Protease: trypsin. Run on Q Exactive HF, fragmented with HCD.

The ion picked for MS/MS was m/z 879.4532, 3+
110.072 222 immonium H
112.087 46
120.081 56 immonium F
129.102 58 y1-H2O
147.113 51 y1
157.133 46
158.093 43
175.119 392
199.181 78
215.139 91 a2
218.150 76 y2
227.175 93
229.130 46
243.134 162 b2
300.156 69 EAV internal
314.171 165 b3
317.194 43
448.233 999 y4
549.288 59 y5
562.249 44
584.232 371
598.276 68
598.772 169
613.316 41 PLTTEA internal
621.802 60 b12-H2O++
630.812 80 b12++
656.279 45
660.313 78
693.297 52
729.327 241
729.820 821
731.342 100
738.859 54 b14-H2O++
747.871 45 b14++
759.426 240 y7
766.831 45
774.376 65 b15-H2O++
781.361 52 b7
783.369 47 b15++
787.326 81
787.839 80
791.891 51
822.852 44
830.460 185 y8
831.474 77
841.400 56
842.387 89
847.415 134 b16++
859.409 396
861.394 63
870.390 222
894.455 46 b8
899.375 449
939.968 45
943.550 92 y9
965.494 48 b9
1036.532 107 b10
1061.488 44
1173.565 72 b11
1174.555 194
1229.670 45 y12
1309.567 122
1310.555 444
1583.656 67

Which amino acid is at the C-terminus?
That is lysine (K).

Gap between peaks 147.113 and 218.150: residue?
With a residue mass of 71.037, alanine (A) matches the gap of 71.037.

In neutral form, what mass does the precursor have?
The value is 2635.338 Da, the product of (m/z − 1.00728) and 3.

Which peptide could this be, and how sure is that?
1) IEAVC[Carbamidomethyl]HAIAAHSFSAQIAPLTTEAK 99%

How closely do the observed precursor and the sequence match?
m/z calculated: 879.4549. Resulting error: -1.9 ppm.

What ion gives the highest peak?
m/z 448.233 = y4; the last 4 residues (TEAK), charge 1+.

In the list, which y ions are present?
y1, y2, y4, y5, y7, y8, y9 and y12.